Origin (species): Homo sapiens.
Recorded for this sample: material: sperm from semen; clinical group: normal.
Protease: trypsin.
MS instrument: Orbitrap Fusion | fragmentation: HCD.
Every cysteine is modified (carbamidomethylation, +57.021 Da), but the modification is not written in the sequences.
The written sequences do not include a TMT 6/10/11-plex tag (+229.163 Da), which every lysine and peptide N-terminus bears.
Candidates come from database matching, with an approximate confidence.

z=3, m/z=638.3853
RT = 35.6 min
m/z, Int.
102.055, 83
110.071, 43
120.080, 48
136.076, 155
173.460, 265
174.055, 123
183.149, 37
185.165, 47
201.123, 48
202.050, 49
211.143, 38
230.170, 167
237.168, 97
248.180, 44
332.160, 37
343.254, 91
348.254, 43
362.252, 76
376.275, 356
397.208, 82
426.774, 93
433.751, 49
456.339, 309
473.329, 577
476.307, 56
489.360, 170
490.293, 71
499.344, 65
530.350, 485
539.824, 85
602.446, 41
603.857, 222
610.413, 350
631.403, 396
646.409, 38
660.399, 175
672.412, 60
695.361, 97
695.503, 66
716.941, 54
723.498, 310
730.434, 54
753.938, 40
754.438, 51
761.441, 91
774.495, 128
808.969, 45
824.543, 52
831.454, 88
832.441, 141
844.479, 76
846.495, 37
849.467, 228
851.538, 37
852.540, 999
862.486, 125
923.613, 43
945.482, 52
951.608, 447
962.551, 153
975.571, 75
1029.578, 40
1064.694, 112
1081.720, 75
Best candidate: LLPGIEVLW(diox)TGPK, probability 0.90
Modified residues: dioxidation on W9 | Formula: C85[13C]8H151N17[15N]2O23 | Theoretical neutral mass: 1912.1439 Da | Mass error: -5.1 ppm | Share of listed intensity explained: 65% | Backbone bonds with an ion: 11 of 12 | Source protein: Protein O-GlcNAcase (OGA, O60502) | Protein positions: 241-253 | Organism: Homo sapiens | Neutral mass: 1912.134 Da | Order not fixed by the main ion series: P3-G4
Identified fragments: 102.055 is imm(E); 183.149 is internal LP-CO; 211.143 is internal LP; 230.170 is intact tag; 237.168 is y2++; 332.160 is internal LW(diox); 343.254 is b1; 376.275 is y1; 397.208 is internal PGIE; 456.339 is b2; 473.329 is y2; 530.350 is y3; 610.413 is b4; 631.403 is y4; 695.503 is a5; 723.498 is b5; 824.543 is a6; 831.454 is y5-H2O; 832.441 is y5-NH3; 849.467 is y5; 852.540 is b6; 923.613 is a7; 951.608 is b7; 962.551 is y6; 1064.694 is b8